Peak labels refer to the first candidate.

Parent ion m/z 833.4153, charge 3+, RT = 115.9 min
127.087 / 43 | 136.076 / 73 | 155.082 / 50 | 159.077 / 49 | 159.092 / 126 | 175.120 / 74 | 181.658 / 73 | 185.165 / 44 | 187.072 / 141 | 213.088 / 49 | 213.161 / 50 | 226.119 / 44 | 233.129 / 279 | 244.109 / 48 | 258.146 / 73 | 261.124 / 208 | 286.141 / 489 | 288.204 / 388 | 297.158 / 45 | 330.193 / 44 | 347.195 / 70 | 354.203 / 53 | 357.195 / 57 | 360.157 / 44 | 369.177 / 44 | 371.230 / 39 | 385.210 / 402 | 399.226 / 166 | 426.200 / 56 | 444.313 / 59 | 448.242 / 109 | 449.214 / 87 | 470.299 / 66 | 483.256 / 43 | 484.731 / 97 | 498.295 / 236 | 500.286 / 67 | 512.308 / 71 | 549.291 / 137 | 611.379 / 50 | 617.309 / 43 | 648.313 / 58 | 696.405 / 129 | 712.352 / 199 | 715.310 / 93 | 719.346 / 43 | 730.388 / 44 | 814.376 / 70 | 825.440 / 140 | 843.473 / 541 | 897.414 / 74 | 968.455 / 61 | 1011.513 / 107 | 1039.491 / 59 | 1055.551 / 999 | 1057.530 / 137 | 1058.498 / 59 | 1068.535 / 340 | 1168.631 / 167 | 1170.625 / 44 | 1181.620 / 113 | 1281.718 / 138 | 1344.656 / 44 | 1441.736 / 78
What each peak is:
127.087	a2+
136.076	immonium Y
155.082	b2+
159.092	immonium W
226.119	b3+
258.146	y2-H2O+
297.158	b4+
347.195	y3+
357.195	internal-IGW
369.177	internal-PAAE
426.200	b5+
448.242	y4+
549.291	y5+
617.309	internal-PYIGW
712.352	y6+
715.310	b8+
814.376	b9+
825.440	y7+
897.414	b10-H2O+
968.455	b11-H2O+
1011.513	y8+
1039.491	b12-H2O+
1068.535	y9+
1181.620	y10+
1441.736	y12+
Proposed peptide: GPAAESMAVTAAPYIGWLYTTAEK (almost certain)
Explained intensity: 28%
Backbone bonds with an ion: 15 of 23
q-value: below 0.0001
Species: Mycobacterium tuberculosis
Stretches of unproven order: G1-P2, S6-A8, T10-A12, P13-Y14, A22-K24
Probably co-isolated: DAVVLLPDFPVPDLR (2+, m/z 833.47): y1+ 175.120, b2+ 187.072, b3+ 286.141, y2+ 288.204, b4+ 385.210, b5+ 498.295, y4+ 500.286, b6+ 611.379, y6+ 696.405, y7+ 843.473, y9+ 1055.551, y11+ 1281.718

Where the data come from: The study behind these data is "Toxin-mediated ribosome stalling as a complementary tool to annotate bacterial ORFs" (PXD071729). Species: Mycobacterium tuberculosis H37Rv. The enzyme used for digestion was trypsin. Run on Orbitrap Eclipse.